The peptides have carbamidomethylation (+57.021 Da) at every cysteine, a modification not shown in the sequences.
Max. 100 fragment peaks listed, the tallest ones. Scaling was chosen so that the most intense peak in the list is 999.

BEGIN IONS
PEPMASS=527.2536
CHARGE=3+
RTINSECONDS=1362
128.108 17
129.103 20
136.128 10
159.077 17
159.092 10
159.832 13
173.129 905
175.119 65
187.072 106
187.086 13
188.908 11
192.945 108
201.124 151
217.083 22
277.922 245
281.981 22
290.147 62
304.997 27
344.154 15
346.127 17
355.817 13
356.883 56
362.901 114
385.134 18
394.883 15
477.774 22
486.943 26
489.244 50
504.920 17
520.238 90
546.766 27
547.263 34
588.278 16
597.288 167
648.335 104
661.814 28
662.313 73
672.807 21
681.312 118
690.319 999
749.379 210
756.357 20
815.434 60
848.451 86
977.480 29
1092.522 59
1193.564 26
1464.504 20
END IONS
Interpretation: SIGETDEVTKTEDR (99%)
Mods: none | Molecular formula: C63H106N18O29 | Monoisotopic mass: 1578.7373 Da | Precursor mass error: +1.1 ppm | Bonds covered: 11 of 13 | Species: Homo sapiens | Observed mass: 1578.739 Da | Residues the ladder does not order: S1-I2, T11-E12
Fragment matches: y12++ (690.319), a2 (173.129), y6 (749.379), y10++ (597.288), b2 (201.124), y12-H2O++ (681.312), internal GE (187.072), y5 (648.335), y4 (520.238), y7 (848.451), y1 (175.119), y2 (290.147), y9 (1092.522), y8++ (489.244), y9++ M+1 (547.263), y11++ (661.814), y9++ (546.766), y10 (1193.564), internal TD (217.083), internal ETD (346.127), internal GE-CO (159.077), y10-H2O++ (588.278)

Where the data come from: The sample material stems from Homo sapiens. MS2 fragmentation method: HCD.